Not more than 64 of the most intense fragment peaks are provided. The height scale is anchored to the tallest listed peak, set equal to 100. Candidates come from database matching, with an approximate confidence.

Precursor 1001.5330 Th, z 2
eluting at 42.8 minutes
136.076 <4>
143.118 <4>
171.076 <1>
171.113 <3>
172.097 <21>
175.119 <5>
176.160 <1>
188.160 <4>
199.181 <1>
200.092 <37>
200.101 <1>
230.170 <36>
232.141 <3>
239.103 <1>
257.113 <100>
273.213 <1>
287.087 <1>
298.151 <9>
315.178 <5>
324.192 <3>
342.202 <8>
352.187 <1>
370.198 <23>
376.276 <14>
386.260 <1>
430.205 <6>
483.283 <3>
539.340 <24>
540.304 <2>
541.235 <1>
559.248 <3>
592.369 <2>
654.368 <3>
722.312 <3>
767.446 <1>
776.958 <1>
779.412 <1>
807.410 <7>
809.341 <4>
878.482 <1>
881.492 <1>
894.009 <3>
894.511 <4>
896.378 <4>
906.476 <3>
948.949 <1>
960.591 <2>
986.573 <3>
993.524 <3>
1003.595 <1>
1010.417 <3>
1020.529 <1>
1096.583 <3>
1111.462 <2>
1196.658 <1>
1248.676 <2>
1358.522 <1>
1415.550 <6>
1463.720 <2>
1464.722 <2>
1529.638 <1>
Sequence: [TMT6plex]-DAYK[Succinyl]VNTNLDYK[TMT6plex] [strong]
Modified residues: a TMT 6/10/11-plex tag on the N-terminus, succinylation on K4 and a TMT 6/10/11-plex tag on K12; Chemical formula: C84[13C]8H142N18[15N]2O29; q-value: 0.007; From protein: Nebulin (Neb, A0A571BF58); Position in protein: 6296-6307; Organism: Mus musculus; Residues the ladder does not order: D1-K4
Marked peaks:
136.076 <4> [imm. Y]
143.118 <4> [unassigned]
171.076 <1> [unassigned]
171.113 <3> [unassigned]
172.097 <21> [unassigned]
175.119 <5> [unassigned]
176.160 <1> [unassigned]
188.160 <4> [unassigned]
199.181 <1> [unassigned]
200.092 <37> [unassigned]
200.101 <1> [unassigned]
230.170 <36> [cleaved tag]
232.141 <3> [unassigned]
239.103 <1> [unassigned]
257.113 <100> [unassigned]
273.213 <1> [unassigned]
287.087 <1> [unassigned]
298.151 <9> [unassigned]
315.178 <5> [unassigned]
324.192 <3> [unassigned]
342.202 <8> [unassigned]
352.187 <1> [unassigned]
370.198 <23> [unassigned]
376.276 <14> [y1]
386.260 <1> [unassigned]
430.205 <6> [unassigned]
483.283 <3> [unassigned]
539.340 <24> [y2]
540.304 <2> [unassigned]
541.235 <1> [unassigned]
559.248 <3> [unassigned]
592.369 <2> [unassigned]
654.368 <3> [y3]
722.312 <3> [unassigned]
767.446 <1> [y4]
776.958 <1> [unassigned]
779.412 <1> [a4]
807.410 <7> [b4]
809.341 <4> [unassigned]
878.482 <1> [a5]
881.492 <1> [y5]
894.009 <3> [unassigned]
894.511 <4> [unassigned]
896.378 <4> [unassigned]
906.476 <3> [b5]
948.949 <1> [unassigned]
960.591 <2> [unassigned]
986.573 <3> [unassigned]
993.524 <3> [unassigned]
1003.595 <1> [unassigned]
1010.417 <3> [unassigned]
1020.529 <1> [b6]
1096.583 <3> [y7]
1111.462 <2> [unassigned]
1196.658 <1> [unassigned]
1248.676 <2> [unassigned]
1358.522 <1> [unassigned]
1415.550 <6> [unassigned]
1463.720 <2> [b10]
1464.722 <2> [b10 13C]
1529.638 <1> [unassigned]

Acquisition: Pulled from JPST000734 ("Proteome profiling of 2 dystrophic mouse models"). The sample analysed here came from Mus musculus. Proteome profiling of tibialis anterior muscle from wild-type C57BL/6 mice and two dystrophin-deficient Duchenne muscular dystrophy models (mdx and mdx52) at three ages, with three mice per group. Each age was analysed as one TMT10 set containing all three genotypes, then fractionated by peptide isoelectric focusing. Sample conditions: strain: C57BL/6 background; material: tibialis anterior muscle; health: mixed: healthy and Duchenne muscular dystrophy models; time: 80 weeks of age; multiplexed genotypes: wild type, mdx, mdx52 (3 mice each); fraction: IEF fraction 19. The proteins underwent trypsin digestion. How were the spectra acquired? On Q Exactive, using HCD.